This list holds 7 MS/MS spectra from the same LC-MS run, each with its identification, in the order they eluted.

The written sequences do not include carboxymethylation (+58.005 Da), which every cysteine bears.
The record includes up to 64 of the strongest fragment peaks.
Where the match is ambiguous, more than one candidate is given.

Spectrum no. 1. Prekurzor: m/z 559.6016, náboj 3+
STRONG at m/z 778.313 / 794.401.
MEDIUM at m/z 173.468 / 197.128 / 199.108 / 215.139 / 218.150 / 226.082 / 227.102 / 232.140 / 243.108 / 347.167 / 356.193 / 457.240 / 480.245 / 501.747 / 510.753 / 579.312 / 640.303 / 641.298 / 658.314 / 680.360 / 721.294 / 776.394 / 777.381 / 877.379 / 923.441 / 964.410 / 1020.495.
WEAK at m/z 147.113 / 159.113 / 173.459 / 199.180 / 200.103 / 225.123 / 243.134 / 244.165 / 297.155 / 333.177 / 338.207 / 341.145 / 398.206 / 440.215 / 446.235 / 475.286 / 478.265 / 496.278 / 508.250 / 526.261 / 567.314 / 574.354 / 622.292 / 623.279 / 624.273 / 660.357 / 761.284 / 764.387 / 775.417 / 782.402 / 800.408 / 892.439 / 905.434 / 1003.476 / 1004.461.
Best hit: EILGTAQSVGCNVDGR
Certainty: very strong, 99%
Mods: only the fixed ones | Monoisotopic mass: 1675.7835 Da | Backbone bonds with an ion: 8 of 15
Interpreted peaks:
y2 +GR 232.140
y3 +D 347.167
y4 +V 446.235
y6 +CN 721.294
y7 +G 778.313
y8 +V 877.379
y9 +S 964.410
b2 +EI 243.134
b8 800.408
y7-NH3 761.284
y12-NH3²⁺ 624.273
b2-H2O 225.123
b3-H2O 338.207
b5-H2O 496.278
b6-H2O 567.314
b8-H2O 782.402
a2 215.139

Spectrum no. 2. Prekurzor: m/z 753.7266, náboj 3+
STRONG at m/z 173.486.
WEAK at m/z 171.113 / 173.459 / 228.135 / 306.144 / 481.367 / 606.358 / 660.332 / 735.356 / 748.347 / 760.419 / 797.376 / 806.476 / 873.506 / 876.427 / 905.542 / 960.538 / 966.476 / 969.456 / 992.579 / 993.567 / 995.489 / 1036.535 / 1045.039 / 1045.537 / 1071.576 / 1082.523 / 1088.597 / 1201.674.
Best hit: AVTGYKDPYSGQSVSLFQALK
Certainty: strong, 90%
Mods: none | Monoisotopic mass: 2258.1583 Da | Backbone bonds with an ion: 8 of 20
Interpreted peaks:
y5 606.358
y7 +SL 806.476
y8 +V 905.542
y9 +S 992.579
y19²⁺ 1045.039
b2 +AV 171.113
b7 735.356
b9 +PY 995.489
b10 +S 1082.523
y19-NH3²⁺ 1036.535
y19²⁺ 13C 1045.537
Likely co-fragmented peptide: AAYLQSLNSADLLK (2+), giving b3 306.144, y7 760.419, y8 873.506, y9 960.538, y10 1088.597, y11 1201.674

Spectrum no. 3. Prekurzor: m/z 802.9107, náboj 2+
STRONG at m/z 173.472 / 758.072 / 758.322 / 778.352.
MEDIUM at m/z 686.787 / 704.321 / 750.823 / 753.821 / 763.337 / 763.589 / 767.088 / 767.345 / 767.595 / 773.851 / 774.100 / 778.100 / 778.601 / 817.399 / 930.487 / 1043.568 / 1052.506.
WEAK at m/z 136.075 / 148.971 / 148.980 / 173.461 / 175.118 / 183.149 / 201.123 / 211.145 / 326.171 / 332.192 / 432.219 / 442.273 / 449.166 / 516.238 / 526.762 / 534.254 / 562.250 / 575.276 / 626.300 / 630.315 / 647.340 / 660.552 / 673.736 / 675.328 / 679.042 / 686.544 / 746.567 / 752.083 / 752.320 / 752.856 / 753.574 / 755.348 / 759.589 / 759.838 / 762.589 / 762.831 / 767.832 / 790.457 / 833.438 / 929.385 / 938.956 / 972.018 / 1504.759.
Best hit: FGEDLLLLEDQNAK
Certainty: strong, 90%
Mods: none | Monoisotopic mass: 1603.8094 Da | Backbone bonds with an ion: 7 of 13
Interpreted peaks:
y3 +NAK 332.192
y5 +DQ 575.276
y6 +E 704.321
y7 +L 817.399
y8 +L 930.487
y9 +L 1043.568
b4 449.166
b5 +L 562.250
b6 +L 675.328
y2-NH3 201.123
a5 534.254
a6 647.340

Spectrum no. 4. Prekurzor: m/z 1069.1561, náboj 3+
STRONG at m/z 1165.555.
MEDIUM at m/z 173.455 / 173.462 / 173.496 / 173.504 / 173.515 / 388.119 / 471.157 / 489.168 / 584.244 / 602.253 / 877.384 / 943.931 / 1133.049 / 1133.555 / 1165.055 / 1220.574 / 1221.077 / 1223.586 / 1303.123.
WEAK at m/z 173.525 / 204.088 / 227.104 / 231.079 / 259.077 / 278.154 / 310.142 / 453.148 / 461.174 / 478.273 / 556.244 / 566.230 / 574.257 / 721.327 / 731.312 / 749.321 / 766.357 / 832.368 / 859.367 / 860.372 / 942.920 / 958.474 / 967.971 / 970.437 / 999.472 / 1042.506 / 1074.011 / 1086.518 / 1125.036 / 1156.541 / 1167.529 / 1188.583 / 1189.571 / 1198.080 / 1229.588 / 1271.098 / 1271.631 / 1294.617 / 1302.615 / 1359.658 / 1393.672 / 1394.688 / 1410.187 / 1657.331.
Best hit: CPETLFQPSFIGM[Oxidation]ESAGIHETTYNSIMK
Certainty: strong, 90%
Mods: oxidation on M13 | Monoisotopic mass: 3204.4454 Da | Backbone bonds with an ion: 13 of 27
Interpreted peaks:
y2 +MK 278.154
y4 +SI 478.273
y9 1086.518
y10 +H 1223.586
y12 +GI 1393.672
y17²⁺ 942.920
y18²⁺ +I 999.472
y21²⁺ +PSF 1165.055
y23²⁺ +FQ 1302.615
b2 +CP 259.077
b3 +E 388.119
b4 +T 489.168
b5 +L 602.253
b6 +F 749.321
b7 +Q 877.384
y21-CH4SO²⁺ 1133.049
y21-NH3²⁺ 1156.541
y22-NH3²⁺ 1220.574
b4-H2O 471.157
b5-H2O 584.244
b6-H2O 731.312
b7-H2O 859.367
a2 231.079
a4 461.174
a5 574.257
a6 721.327
y22-NH3²⁺ 13C 1221.077

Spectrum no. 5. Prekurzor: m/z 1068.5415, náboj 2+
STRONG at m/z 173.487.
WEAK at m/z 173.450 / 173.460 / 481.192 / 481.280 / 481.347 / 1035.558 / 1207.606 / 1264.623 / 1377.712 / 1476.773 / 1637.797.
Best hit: GITNLCVIGGDGSLTGANIFR
Certainty: strong, 90%
Mods: only the fixed ones | Monoisotopic mass: 2135.0681 Da | Backbone bonds with an ion: 6 of 20
Interpreted peaks:
y10 1035.558
y12 +GD 1207.606
y13 +G 1264.623
y14 +I 1377.712
y15 +V 1476.773
y16 +C 1637.797
b5-H2O 481.280

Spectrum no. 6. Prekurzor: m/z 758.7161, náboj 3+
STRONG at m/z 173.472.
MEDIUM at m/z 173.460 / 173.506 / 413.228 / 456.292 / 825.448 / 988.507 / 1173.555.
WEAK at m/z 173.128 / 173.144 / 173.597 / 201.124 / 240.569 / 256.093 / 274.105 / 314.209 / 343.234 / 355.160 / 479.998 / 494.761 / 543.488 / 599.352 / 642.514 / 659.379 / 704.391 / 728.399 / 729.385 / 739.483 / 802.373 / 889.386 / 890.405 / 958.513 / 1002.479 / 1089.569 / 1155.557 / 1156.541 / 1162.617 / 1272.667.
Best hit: DGTVLCELINGLYPEGQAPVK
Certainty: strong, 90%
Mods: only the fixed ones | Monoisotopic mass: 2273.1249 Da | Backbone bonds with an ion: 9 of 20
Interpreted peaks:
y3 +PVK 343.234
y6 +GQA 599.352
y7 +E 728.399
y8 +P 825.448
y8²⁺ 413.228
y9 +Y 988.507
y9²⁺ 494.761
y12 +NGL 1272.667
b3 +DGT 274.105
b8 889.386
b9 +I 1002.479
b11 +NG 1173.555
b3-H2O 256.093
b4-H2O 355.160
b11-H2O 1155.557
b11-NH3 1156.541
int TV-CO 173.128
int TV 201.124
int TVL 314.209

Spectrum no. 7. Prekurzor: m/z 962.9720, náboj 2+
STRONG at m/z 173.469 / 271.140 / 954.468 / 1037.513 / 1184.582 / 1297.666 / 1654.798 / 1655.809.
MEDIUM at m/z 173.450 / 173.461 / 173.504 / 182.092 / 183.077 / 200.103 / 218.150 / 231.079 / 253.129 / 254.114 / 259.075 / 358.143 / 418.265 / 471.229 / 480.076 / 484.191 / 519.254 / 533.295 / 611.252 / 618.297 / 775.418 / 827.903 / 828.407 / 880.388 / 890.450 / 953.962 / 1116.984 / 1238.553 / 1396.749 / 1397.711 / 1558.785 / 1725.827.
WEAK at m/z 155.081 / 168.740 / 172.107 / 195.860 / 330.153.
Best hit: QAAPCVLFFDELDSIAK
Certainty: very strong, 99%
Mods: only the fixed ones | Monoisotopic mass: 1923.9288 Da | Backbone bonds with an ion: 11 of 16
Interpreted peaks:
y2 +AK 218.150
y4 +SI 418.265
y5 +D 533.295
y7 +EL 775.418
y8 +D 890.450
y9 +F 1037.513
y9²⁺ 519.254
y10 +F 1184.582
y11 +L 1297.666
y12 +V 1396.749
y14 +PC 1654.798
y14²⁺ 827.903
y15 +A 1725.827
b2 +QA 200.103
b3 +A 271.140
b2-H2O 182.092
b2-NH3 183.077
b3-H2O 253.129
b3-NH3 254.114
b6-NH3 611.252
a2 172.107
precursor-H2O²⁺ 953.962
precursor-NH3²⁺ 954.468
int PC-CO 231.079
int PC 259.075
int PCV 358.143
int PCVL 471.229
int PCVLF 618.297
y14²⁺ 13C 828.407
y14 13C 1655.809

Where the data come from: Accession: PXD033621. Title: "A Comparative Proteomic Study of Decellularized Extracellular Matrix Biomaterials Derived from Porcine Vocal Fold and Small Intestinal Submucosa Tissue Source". Organism: Sus scrofa. Experimental condition: material: vocal fold; treatment: native (not decellularized). Proteins were cut into peptides with trypsin. For these measurements the instrument was Orbitrap Fusion.